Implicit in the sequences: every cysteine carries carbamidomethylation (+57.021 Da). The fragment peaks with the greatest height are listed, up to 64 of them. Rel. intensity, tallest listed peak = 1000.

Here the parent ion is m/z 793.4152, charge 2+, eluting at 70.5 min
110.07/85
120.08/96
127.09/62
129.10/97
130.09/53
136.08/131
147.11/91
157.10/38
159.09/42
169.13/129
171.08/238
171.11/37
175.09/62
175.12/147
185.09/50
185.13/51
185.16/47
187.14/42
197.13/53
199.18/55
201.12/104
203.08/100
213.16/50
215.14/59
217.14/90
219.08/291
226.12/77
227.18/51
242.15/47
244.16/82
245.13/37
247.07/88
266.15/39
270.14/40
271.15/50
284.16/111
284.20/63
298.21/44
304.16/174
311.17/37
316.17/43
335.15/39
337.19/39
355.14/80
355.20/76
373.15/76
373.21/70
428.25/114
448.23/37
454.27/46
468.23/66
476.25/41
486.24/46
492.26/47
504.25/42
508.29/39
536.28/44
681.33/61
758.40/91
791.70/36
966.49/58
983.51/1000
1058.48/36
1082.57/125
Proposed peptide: AMSTLVPQGGPVLCR - 0.99
Elemental formula: C67H116N20O20S2
Calculated monoisotopic mass: 1584.8116 Da
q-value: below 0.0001
Source protein: Metastasis-associated protein MTA2 (MTA2, O94776)
Taxon: Homo sapiens
Neutral mass: 1584.816 Da
Residues whose order the peaks leave open: A1-M2, S3-L5, P7-Q8, G9-V12
Fragment matches:
* 983.51 = y9
* 175.12 = y1
* 1082.57 = y10
* 203.08 = b2
* 758.40 = y7
* 373.15 = b4-H2O
* 175.09 = a2
* 966.49 = y9-NH3
* 492.26 = y9++
* 486.24 = b5-H2O
* 536.28 = int. PQGGPV
* 504.25 = b5
* 476.25 = a5
* 335.15 = y2
* 311.17 = int. GGPV
* 448.23 = y3

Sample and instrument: Sample organism: Homo sapiens. Conditions of this sample: strain: MO3.13 oligodendroglial cell line; material: cells; treatment: untreated control; medium: DMEM high glucose with 10% FBS. The peptides come from proteins digested with trypsin. Instrument used: Q Exactive. Fragmentation used: HCD.